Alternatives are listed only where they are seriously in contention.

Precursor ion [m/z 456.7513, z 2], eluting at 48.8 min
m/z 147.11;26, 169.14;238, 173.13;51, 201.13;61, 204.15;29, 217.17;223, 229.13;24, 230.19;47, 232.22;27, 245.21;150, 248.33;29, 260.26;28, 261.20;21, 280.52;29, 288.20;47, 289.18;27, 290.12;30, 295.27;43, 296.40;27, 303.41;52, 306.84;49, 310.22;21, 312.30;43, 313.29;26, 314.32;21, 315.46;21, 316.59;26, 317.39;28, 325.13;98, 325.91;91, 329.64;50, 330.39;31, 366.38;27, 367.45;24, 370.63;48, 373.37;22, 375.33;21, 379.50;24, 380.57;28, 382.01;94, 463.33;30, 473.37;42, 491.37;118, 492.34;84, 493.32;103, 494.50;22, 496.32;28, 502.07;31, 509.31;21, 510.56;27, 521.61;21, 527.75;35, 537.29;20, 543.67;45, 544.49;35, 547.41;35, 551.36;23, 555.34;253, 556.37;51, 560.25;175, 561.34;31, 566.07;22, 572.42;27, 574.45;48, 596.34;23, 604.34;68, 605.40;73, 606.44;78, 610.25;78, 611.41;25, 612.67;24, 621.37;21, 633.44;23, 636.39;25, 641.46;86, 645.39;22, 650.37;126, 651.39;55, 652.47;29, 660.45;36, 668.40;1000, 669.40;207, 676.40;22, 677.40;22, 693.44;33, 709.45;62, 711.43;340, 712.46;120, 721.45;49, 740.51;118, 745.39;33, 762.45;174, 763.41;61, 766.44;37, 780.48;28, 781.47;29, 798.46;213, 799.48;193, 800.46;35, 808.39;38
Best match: LMIDHVGK
Est. probability: 99%
Modified residues: none; Formula: C40H69N11O11S; Error: -2.0 ppm; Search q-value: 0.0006; Residues the ladder does not order: none
Assigned peaks: [(147.11, "y1"), (204.15, "y2"), (217.17, "a2"), (245.21, "b2"), (473.37, "b4"), (537.29, "y5-H2O"), (555.34, "y5"), (556.37, "y5 isotope"), (610.25, "b5"), (611.41, "b5 isotope"), (650.37, "y6-H2O"), (668.40, "y6"), (669.40, "y6 isotope"), (709.45, "b6"), (766.44, "b7"), (781.47, "y7-H2O"), (799.48, "y7"), (800.46, "y7 isotope")]

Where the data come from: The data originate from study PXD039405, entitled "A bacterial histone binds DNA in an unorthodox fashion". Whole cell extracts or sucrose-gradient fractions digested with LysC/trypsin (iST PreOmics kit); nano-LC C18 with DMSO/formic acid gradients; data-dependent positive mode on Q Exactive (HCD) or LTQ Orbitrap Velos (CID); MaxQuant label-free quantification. The sample: organism: Bdellovibrio bacteriovorus; material: cells; extract: sucrose gradient top fraction (soluble cytosolic proteins); method: LTQ Orbitrap Velos, CID, 120 min stepped gradient. Protein cleavage by trypsin. Frag. method: CID. Low-resolution MS/MS; allow 0.5 m/z on fragment masses.